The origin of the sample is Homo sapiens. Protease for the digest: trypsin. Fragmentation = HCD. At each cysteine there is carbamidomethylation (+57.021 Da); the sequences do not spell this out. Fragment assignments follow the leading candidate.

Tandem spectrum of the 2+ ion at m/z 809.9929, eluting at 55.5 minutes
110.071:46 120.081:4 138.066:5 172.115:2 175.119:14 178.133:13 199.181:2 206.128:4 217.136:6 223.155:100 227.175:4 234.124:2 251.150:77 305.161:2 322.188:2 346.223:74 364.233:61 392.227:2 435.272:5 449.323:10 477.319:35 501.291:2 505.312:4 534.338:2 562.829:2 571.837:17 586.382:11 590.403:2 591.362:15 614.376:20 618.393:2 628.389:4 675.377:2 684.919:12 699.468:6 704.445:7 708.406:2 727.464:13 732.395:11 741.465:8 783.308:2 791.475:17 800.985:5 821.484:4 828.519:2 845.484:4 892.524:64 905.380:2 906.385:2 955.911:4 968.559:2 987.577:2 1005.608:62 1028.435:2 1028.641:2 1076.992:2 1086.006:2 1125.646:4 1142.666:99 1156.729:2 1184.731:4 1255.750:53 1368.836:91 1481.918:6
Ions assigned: 175.119 -> y1; 322.188 -> y2; 435.272 -> y3; 534.338 -> y4; 591.362 -> y5; 704.445 -> y6; 791.475 -> y7; 892.524 -> y8; 1005.608 -> y9; 1142.666 -> y10; 571.837 -> y10²⁺; 1255.750 -> y11; 1368.836 -> y12; 684.919 -> y12²⁺; 1481.918 -> y13; 741.465 -> y13²⁺; 251.150 -> b2; 364.233 -> b3; 477.319 -> b4; 614.376 -> b5; 727.464 -> b6; 305.161 -> y2-NH3; 1125.646 -> y10-NH3; 562.829 -> y10-H2O²⁺; 346.223 -> b3-H2O; 223.155 -> a2; 449.323 -> a4; 586.382 -> a5; 699.468 -> a6; 800.985 -> precursor-H2O²⁺; 199.181 -> internal-IL-CO; 227.175 -> internal-IL; 110.071 -> imm H; 120.081 -> imm F
Call: HILLHLTSLGVLFR (prob. 99%)
Mods: none
Molecular formula: C77H127N21O17
Monoisotopic mass: 1617.9719 Da
Share of listed intensity explained: 91%
Bond coverage: 13 of 13
Protein match: Hexokinase-3 (HK3, P52790)
Location: 762-775